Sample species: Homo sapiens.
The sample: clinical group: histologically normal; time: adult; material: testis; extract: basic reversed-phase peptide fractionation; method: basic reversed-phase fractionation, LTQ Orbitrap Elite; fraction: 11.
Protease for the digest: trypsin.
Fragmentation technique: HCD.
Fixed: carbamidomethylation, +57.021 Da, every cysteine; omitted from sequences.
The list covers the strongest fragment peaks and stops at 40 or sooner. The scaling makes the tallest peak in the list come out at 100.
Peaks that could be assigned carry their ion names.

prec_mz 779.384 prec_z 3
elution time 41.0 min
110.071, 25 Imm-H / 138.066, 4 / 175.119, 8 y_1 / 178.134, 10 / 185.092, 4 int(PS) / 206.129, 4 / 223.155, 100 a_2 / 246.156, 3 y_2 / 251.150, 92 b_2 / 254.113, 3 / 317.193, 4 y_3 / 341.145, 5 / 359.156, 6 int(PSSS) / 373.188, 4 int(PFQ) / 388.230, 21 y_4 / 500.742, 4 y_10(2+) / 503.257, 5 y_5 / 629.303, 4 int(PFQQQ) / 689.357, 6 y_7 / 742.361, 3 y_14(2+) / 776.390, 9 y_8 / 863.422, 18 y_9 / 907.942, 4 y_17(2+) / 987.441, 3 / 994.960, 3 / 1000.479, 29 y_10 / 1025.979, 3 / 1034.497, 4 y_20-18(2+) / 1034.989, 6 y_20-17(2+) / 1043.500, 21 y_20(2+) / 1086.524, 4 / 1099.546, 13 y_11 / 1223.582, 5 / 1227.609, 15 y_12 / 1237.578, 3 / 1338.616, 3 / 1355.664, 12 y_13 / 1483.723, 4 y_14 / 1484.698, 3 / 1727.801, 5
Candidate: HLPSSSPFQQQVHSSSVN(deam)AAAR, 0.99
Modifications: deamidation on N18 | Chemical formula: C99H154N32O34 | Theoretical neutral mass: 2335.1305 Da | Backbone bonds with an ion: 15 of 21 | Protein: Acrosomal protein KIAA1210 (KIAA1210, Q9ULL0) | Protein's organism: Homo sapiens | Order not fixed by the main ion series: H1-L2, P3-S5, S6-F8, S16-V17